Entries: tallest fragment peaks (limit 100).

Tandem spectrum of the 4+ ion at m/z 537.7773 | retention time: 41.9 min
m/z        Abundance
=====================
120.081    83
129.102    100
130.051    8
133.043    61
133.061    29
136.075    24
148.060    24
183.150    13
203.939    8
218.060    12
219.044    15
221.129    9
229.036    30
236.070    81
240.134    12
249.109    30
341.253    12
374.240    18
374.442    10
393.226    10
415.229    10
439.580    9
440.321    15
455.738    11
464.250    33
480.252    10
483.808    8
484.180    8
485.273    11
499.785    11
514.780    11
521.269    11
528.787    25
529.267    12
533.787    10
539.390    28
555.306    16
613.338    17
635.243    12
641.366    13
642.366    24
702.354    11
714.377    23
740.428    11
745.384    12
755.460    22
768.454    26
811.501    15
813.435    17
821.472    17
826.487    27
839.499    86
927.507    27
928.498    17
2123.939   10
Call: KKAAAEDVNVTFEDQQKIN (very likely)
Mods: none
Molecular formula: C92H150N26O33
Theoretical neutral mass: 2147.0859 Da
Error: -2.7 ppm
Cleavages seen: 7 of 18
Observed mass: 2147.080 Da
Order not fixed by the main ion series: A3-D7, V10-E13, D14-Q16, K17-I18
Ion assignments:
y_1 +N 133.06
y_3 +KI 374.24
y_6 +DQQ 745.38
b_2 2+ +KK 129.10
b_7 714.38
b_8 +V 813.44
b_9 2+ +N 464.25
b_13 2+ 702.35
y_4-NH3 485.27
y_5-NH3 613.34
b_9-NH3 2+ 455.74
b_11-H2O 2+ 555.31
immonium F 120.08
Probably mixed in: KLVVVGDGAC[+57.0215]G, 2+, precursor 537.78. Ions: y_2 236.07, b_3 341.25, b_4 440.32, b_5 539.39, y_7 635.24, b_9 839.50

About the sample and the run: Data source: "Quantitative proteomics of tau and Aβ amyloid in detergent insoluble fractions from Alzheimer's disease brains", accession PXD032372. This sample is of Homo sapiens origin. Conditions of this sample: material: frontal cortex; clinical group: Alzheimer's disease. The protease here was Lys-N. Instrument and fragmentation method: Orbitrap Eclipse, HCD.